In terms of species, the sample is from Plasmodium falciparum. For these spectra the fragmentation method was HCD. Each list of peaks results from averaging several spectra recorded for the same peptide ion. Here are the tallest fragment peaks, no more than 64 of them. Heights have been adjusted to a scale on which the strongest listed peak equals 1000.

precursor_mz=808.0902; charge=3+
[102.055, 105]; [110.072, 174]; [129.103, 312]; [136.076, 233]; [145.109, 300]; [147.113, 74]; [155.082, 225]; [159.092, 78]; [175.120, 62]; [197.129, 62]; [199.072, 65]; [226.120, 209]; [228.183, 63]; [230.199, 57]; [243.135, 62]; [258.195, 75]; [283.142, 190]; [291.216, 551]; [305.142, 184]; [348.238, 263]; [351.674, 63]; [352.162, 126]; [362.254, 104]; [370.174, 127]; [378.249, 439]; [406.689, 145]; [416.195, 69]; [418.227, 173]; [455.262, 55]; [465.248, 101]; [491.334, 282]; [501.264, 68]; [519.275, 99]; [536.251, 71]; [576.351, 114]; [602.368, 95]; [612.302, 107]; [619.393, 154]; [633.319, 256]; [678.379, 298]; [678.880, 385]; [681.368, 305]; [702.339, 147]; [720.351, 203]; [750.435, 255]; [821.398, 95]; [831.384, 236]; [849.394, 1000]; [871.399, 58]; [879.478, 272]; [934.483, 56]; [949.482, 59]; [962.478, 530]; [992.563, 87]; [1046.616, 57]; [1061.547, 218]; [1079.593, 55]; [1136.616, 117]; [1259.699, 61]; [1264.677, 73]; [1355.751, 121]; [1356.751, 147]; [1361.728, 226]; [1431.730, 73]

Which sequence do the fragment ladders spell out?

Precursor m/z = 808.0902, charge = 3+, neutral mass = 2421.249 Da.

y series read C-terminus first; origin at water plus a proton (19.018):
y1 291.216: +272.198 = K(+144.10)
y2 378.249: +87.033 = S
y3 491.334: +113.085 = L/I
y4 619.393: +128.059 = Q
y5 750.435: +131.042 = M
y6 879.478: +129.043 = E
y7 992.563: +113.085 = L/I
y8 1079.593: +87.030 = S
y9 1136.616: +57.023 = G
y ion 1264.677: +128.061 = possibly Q, or A + G
y ion 1361.728: +97.051 = P
What remains between the final y ion and the whole peptide (MH+)? 1060.53 = a gap that this step does not resolve

b ladder (N-terminus first), start = proton (1.007):
b ion 305.142: +304.135 = possibly C + G, after taking off the terminal +144.10
b ion 418.227: +113.085 = L/I
b ion 519.275: +101.048 = T
b ion 633.319: +114.044 = N
b ion 720.351: +87.032 = S
b ion 849.394: +129.043 = E
b ion 962.478: +113.084 = L/I
b ion 1061.547: +99.069 = V

From these steps alone: {304.135}LTNSELVP{128.061}GSLEMQLSK(itraq4). Each L may be isoleucine.

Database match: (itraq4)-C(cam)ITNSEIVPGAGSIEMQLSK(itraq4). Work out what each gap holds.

- (itraq4)-C(cam): calculated 304.133, observed 304.135
- GA: calculated 128.059, observed 128.061
Total: 2421.249 Da calculated, 2421.249 Da from the precursor.

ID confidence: very strong
Peak annotations: 102.06 [imm(E)], 145.11 [whole tag], 155.08 [int(PG)], 197.13 [int(VP)], 226.12 [int(PGA)], 243.14 [int(EI)], 283.14 [int(PGAG)], 291.22 [y1], 305.14 [b1], 370.17 [int(PGAGS)], 378.25 [y2], 418.23 [b2], 491.33 [y3], 501.26 [b3-H2O], 519.28 [b3], 602.37 [y4-NH3], 619.39 [y4], 633.32 [b4], 681.37 [y12(2+)], 702.34 [b5-H2O], 720.35 [b5], 750.44 [y5], 821.40 [a6], 831.38 [b6-H2O], 849.39 [b6], 879.48 [y6], 934.48 [a7], 962.48 [b7], 992.56 [y7], 1061.55 [b8], 1079.59 [y8], 1136.62 [y9], 1264.68 [y11], 1361.73 [y12]